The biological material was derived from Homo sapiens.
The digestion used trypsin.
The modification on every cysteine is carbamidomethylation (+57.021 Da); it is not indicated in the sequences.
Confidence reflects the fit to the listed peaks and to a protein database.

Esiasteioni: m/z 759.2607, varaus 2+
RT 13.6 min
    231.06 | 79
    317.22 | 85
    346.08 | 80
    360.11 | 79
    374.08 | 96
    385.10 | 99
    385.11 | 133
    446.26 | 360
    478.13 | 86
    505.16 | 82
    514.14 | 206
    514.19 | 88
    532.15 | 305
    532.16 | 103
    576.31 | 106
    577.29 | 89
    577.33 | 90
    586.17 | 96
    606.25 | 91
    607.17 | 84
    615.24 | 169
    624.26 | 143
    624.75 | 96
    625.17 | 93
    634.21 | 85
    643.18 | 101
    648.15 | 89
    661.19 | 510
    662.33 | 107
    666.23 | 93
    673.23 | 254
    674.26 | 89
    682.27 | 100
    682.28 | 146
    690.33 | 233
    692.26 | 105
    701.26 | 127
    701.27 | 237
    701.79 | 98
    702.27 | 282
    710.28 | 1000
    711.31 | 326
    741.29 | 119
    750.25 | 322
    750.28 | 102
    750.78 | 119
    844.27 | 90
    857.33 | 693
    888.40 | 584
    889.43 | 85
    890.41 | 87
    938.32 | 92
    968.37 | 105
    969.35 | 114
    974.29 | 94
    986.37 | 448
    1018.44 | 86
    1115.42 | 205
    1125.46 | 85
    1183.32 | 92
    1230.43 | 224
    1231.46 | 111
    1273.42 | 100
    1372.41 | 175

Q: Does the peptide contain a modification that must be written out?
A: Yes. To report: phosphorylation on S7.

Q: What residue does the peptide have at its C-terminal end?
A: Lysine (K)

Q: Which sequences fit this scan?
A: GDDDEES[Phospho]DEEAVK [0.99]

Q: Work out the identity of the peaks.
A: 317.22: y3 | 385.10: b4-H2O | 446.26: y4 | 514.14: b5-H2O | 532.15: b5 | 643.18: b6-H2O | 661.19: b6 | 673.23: y11++ | 690.33: y6 | 710.28: precursor-H3PO4++ | 750.25: precursor-H2O++ | 857.33: y7 | 888.40: y8-H3PO4 | 968.37: y8-H2O | 969.35: y8-NH3 | 974.29: b9-H3PO4 | 986.37: y8 | 1115.42: y9 | 1230.43: y10 | 1273.42: b12-H3PO4

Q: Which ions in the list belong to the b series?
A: b5 and b6.

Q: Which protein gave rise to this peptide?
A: U4/U6 small nuclear ribonucleoprotein Prp3 (PRPF3, O43395), residues 613 to 625.